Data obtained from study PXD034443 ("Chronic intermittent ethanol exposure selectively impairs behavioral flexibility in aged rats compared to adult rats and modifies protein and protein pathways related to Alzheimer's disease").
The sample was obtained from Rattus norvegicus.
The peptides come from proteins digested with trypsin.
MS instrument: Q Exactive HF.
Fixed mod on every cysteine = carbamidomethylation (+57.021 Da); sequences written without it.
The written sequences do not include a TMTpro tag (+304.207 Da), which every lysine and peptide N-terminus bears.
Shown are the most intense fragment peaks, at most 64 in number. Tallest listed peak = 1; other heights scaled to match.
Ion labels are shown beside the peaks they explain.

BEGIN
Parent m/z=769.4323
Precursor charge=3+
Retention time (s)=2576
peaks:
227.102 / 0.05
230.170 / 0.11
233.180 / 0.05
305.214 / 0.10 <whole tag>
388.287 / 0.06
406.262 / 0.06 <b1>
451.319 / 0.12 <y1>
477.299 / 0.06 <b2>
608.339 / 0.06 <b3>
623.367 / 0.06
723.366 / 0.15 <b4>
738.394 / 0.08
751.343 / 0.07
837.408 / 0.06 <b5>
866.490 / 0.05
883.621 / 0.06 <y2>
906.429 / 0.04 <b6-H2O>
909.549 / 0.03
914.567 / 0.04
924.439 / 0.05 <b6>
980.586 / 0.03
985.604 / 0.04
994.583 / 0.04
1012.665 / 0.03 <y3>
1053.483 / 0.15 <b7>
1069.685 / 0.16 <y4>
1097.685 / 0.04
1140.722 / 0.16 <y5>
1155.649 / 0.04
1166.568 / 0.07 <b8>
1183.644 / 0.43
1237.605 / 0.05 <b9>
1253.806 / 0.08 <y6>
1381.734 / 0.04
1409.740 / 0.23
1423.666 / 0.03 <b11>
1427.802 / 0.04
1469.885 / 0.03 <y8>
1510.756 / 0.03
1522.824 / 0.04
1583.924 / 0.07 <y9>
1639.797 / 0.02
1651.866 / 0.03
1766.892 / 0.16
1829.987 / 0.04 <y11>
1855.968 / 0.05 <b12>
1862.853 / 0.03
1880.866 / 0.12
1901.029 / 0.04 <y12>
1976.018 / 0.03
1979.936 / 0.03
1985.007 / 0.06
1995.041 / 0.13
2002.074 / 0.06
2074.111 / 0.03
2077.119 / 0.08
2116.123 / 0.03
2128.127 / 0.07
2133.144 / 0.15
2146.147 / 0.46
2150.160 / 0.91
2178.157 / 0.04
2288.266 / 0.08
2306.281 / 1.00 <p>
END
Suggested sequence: TAMDNSEIAGEKK - 0.99
PTMs: only the fixed ones
Monoisotopic mass: 2305.2769 Da
Explained intensity: 40%
Bond coverage: 12 of 12
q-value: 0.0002
Neutral mass: 2305.275 Da
Order taken from the database: none